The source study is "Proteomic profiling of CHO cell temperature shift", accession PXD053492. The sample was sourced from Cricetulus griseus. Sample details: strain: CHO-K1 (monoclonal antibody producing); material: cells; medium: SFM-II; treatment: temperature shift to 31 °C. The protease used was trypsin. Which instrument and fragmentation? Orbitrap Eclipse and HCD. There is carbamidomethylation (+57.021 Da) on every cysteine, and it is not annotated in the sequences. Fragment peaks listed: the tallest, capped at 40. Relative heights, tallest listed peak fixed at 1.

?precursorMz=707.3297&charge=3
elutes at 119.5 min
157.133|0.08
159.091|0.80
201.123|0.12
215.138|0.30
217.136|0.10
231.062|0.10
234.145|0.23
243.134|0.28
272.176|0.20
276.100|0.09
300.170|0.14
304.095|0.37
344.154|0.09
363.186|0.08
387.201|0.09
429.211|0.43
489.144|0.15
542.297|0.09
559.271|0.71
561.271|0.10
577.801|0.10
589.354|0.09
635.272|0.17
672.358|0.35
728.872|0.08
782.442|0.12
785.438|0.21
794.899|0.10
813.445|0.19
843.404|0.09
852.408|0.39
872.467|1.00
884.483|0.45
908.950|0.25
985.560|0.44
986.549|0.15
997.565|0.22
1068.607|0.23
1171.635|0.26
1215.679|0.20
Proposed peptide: DGMLDDEEFALASHLIESK
Estimated confidence: 99%
Other candidates: none in contention
PTMs: none; Formula: C91H142N22O34S; Mass error: -5.0 ppm; Bonds covered: 11 of 18; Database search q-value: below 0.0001; Precursor neutral mass: 2118.967 Da; Residues whose order the peaks leave open: D1-M3, D6-E8, S13-H14, S18-K19
Fragment annotation:
mz,ion
234.145,y2
276.100,a3
304.095,b3
363.186,y3
489.144,internal DDEE
589.354,y5
728.872,y13-NH3++
794.899,y14++
813.445,y7
843.404,y15-H2O++
852.408,y15++
884.483,y8
908.950,y16++
997.565,y9
1068.607,y10
1215.679,y11